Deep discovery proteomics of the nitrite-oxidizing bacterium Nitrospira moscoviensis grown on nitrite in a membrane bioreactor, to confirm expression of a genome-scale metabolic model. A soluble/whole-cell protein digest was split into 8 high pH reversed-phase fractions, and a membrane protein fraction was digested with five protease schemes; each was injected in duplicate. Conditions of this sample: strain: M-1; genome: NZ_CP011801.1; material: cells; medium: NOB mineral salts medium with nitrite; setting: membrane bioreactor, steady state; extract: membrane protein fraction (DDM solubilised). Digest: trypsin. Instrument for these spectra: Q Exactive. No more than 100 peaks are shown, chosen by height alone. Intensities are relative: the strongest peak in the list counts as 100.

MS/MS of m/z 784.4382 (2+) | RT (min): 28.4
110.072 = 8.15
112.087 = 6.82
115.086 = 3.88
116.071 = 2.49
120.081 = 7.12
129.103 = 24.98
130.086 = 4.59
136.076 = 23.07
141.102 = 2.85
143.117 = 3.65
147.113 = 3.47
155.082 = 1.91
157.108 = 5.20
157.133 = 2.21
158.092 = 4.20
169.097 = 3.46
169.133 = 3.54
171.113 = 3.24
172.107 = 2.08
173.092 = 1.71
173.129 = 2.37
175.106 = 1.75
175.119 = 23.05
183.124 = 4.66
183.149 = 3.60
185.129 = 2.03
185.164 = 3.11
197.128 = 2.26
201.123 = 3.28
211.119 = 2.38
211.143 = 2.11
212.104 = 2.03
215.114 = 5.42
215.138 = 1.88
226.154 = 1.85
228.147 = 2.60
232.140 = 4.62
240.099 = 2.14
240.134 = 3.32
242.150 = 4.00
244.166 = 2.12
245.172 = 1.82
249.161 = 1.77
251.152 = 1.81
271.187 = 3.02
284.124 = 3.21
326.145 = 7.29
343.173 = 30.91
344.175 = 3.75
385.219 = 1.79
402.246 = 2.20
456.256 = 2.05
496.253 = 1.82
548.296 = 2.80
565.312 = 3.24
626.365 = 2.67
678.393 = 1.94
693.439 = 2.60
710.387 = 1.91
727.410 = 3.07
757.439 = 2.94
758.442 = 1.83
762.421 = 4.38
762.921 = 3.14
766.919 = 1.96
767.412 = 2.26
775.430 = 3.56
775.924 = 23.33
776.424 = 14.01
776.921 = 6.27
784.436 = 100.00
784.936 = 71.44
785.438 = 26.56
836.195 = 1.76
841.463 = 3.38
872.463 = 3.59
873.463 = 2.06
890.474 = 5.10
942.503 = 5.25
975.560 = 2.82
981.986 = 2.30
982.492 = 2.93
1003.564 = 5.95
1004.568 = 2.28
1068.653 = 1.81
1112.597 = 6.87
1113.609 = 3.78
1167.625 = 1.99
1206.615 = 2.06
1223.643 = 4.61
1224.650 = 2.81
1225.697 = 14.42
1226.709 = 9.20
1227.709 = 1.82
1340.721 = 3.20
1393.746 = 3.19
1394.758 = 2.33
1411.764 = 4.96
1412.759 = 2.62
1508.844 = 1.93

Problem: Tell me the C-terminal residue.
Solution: R, arginine.

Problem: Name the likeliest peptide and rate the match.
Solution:
1. RADIGLTYIYGIGR, 99%

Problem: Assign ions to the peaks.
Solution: 112.087 is Imm-R-NH3; 136.076 is Imm-Y; 143.117 is internal IG-CO; 157.108 is y1-H2O; 158.092 is y1-NH3; 171.113 is internal IG; 175.119 is y1; 197.128 is internal LT-H2O; 211.119 is b2-NH3; 215.114 is y2-NH3; 215.138 is internal LT; 228.147 is b2; 232.140 is y2; 326.145 is b3-NH3; 343.173 is b3; 344.175 is b3+i; 385.219 is y4-NH3; 402.246 is y4; 456.256 is b4; 496.253 is b5-NH3; 548.296 is y10-NH3²⁺; 565.312 is y5; 626.365 is b6; 678.393 is y6; 710.387 is b7-NH3; 727.410 is b7; 775.430 is precursor-H2O²⁺; 775.924 is precursor-NH3²⁺; 776.424 is precursor-NH3²⁺+i; 776.921 is precursor-NH3²⁺+2i; 784.436 is precursor²⁺; 784.936 is precursor²⁺+i; 785.438 is precursor²⁺+2i; 841.463 is y7; 872.463 is b8-H2O; 873.463 is b8-H2O+i; 890.474 is b8; 942.503 is y8; 975.560 is a9; 1003.564 is b9; 1004.568 is b9+i; 1112.597 is y10; 1113.609 is y10+i; 1206.615 is b11-NH3; 1223.643 is b11; 1224.650 is b11+i; 1225.697 is y11; 1226.709 is y11+i; 1227.709 is y11+2i; 1340.721 is y12; 1393.746 is b13; 1394.758 is b13+i; 1411.764 is y13; 1412.759 is y13+i

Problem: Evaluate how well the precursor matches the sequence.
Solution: A theoretical m/z of 784.4332 puts the error at +6.4 ppm.

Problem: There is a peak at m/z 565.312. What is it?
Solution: The ion y5 gives the peak at m/z 565.312; it corresponds to the last 5 residues (YGIGR), charge 1+.